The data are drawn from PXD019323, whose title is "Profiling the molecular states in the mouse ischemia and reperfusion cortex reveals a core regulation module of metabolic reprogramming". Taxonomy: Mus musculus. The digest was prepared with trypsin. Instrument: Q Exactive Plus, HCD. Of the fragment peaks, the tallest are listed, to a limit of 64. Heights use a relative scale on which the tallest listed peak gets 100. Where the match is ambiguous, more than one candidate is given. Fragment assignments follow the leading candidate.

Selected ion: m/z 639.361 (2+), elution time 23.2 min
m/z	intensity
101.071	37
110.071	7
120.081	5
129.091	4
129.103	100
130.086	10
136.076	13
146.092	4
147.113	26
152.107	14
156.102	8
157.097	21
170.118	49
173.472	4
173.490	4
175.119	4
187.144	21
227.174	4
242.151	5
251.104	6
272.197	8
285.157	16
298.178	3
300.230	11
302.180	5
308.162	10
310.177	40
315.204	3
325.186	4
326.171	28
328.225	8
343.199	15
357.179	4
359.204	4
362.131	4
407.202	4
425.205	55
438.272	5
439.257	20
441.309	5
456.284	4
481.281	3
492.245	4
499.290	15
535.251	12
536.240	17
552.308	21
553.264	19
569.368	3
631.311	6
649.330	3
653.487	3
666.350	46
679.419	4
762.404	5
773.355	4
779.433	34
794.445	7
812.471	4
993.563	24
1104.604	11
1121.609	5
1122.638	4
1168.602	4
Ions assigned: 147.113 y1+, 310.177 y2+, 425.205 y3+, 553.264 y4+, 666.350 y5+, 779.433 y6+, 993.563 y7+, 157.097 b2+, 285.157 b3+, 499.290 b4+, 130.086 y1-NH3+, 535.251 y4-H2O+, 536.240 y4-NH3+, 762.404 y6-NH3+, 1104.604 y8-NH3+, 552.308 y8-H2O++, 481.281 b4-H2O+, 298.178 b5-NH3++, 129.103 a2+, 227.174 internal-IL, 242.151 internal-LQ, 300.230 internal-K(hib)I-CO, 315.204 internal-QK(hib)-CO, 328.225 internal-K(hib)I, 343.199 internal-QK(hib), 357.179 internal-LQD, 441.309 internal-K(hib)IL, 456.284 internal-QK(hib)I, 569.368 internal-QK(hib)IL, 101.071 imm. Q, 136.076 imm. Y
Match: GVQK(hib)ILQDYK
Reliability: 90%
Close rivals: none close
Chemical formula: C58H96N14O18
Species: Mus musculus
Observed mass: 1276.707 Da